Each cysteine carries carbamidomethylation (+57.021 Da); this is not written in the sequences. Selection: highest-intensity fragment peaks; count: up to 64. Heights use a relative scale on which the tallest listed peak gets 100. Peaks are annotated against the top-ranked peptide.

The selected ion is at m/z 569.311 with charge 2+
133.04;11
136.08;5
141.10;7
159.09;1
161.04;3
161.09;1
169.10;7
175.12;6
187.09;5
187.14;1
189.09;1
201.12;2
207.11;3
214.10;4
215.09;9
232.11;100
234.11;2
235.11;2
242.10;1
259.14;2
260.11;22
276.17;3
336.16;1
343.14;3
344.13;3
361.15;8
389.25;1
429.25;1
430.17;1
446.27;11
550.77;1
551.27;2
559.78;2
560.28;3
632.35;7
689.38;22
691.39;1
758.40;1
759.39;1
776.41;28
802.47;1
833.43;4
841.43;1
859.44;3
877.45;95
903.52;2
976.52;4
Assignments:
mz,ion
802.47,y7
903.52,y8
235.11,b2
336.16,b3
207.11,a2
136.08,imm. Y
Likeliest peptide: YATLVEDAKK
Confidence: fairly confident, 90%
Next best: none close
Modifications: none; Elemental formula: C51H84N12O17; Calculated monoisotopic mass: 1136.6077 Da; Bond coverage: 2 of 9; Protein match: Cyclic nucleotide-gated cation channel alpha-3-like isoform X1 (cngk, A0AC58GZY5); Position in protein: 978-987; Taxon: Danio rerio; Observed mass: 1136.607 Da
Likely co-fragmented peptide: CVTSGWGLTR (2+), giving y1 175.12, b2 260.11, y2 276.17, b3 361.15, y3 389.25, y4 446.27, y5 632.35, y6 689.38, y7 776.41, y8 877.45, y9 976.52

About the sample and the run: The sample originates from Danio rerio. Sample conditions: material: gastrointestinal tract. Cleavage enzyme: trypsin. Recorded with HCD fragmentation (instrument: Q Exactive HF).